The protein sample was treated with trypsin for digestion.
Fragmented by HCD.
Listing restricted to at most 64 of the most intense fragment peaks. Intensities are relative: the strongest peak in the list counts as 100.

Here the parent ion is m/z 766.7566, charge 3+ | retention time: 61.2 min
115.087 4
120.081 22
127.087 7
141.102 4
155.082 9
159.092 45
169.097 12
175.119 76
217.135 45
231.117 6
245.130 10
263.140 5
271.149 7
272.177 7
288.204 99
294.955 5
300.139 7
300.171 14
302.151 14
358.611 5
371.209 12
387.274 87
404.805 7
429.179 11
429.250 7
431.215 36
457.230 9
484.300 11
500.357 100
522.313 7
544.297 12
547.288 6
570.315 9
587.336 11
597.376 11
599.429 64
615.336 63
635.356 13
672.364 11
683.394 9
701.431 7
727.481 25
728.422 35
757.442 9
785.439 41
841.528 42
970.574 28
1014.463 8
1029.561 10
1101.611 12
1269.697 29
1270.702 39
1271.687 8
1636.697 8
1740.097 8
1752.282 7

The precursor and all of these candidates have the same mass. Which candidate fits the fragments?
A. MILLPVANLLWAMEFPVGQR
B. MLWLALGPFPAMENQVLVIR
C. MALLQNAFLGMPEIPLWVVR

B
How many b and y ions match? 2 for A, 18 for B and 2 for C.

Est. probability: 99%
Identified fragments: imm(F) 120.081; internal GP-CO 127.087; internal PA-CO 141.102; internal GP 155.082; imm(W) 159.092; internal PA 169.097; y1 175.119; a2 217.135; b2 245.130; internal LW-CO 272.177; y2 288.204; internal PAM 300.139; internal LW 300.171; internal GPF 302.151; internal WLA 371.209; y3 387.274; internal PAME 429.179; b3 431.215; y4 500.357; b4 544.297; a5 587.336; y5 599.429; b5 615.336; y11 2+ 635.356; y6 727.481; b6 728.422; a7 757.442; b7 785.439; y7 841.528; y8 970.574; b9 1029.561; y9 1101.611; y11 1269.697; y11 M+1 1270.702